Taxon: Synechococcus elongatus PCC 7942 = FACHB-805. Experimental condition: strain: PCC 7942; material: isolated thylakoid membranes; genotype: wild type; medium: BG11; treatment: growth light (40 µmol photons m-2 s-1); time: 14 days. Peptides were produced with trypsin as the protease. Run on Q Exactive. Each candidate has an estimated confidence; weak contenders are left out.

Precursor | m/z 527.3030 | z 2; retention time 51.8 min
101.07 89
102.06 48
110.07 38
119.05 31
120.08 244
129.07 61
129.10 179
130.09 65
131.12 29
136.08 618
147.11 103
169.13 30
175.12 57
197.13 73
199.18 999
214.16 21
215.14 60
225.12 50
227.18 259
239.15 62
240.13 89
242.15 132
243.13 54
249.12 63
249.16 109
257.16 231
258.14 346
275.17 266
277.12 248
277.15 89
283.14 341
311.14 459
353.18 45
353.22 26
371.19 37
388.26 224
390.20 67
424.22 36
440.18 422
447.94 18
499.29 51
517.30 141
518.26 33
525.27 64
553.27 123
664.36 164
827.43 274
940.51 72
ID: ILYFEIQK
Assignment confidence: high
Next best: -
Modifications: none | Formula: C52H80N10O13 | Precursor error: +0.8 ppm | Intensity explained: 92% | Cleavages seen: 7 of 7 | From protein: DUF3102 domain-containing protein (Synpcc7942_1798, Q31M91) | Taxon: Synechococcus elongatus | Residues whose order the peaks leave open: none
Interpreted peaks:
101.07 → Q immonium
102.06 → E immonium
120.08 → F immonium
129.10 → y1-H2O
130.09 → y1-NH3
136.08 → Y immonium
147.11 → y1
199.18 → a2
214.16 → internal IQ-CO
215.14 → internal EI-CO
225.12 → internal EI-H2O
227.18 → b2
242.15 → internal IQ
243.13 → internal EI
249.12 → internal FE-CO
249.16 → internal LY-CO
257.16 → y2-H2O
258.14 → y2-NH3
275.17 → y2
277.12 → internal FE
277.15 → internal LY
283.14 → internal YF-CO
311.14 → internal YF
353.18 → internal EIQ-H2O
371.19 → internal EIQ
388.26 → y3
390.20 → internal FEI
424.22 → internal LYF
440.18 → internal YFE
499.29 → y4-H2O
517.30 → y4
518.26 → internal FEIQ
553.27 → internal LYFE
664.36 → y5
827.43 → y6
940.51 → y7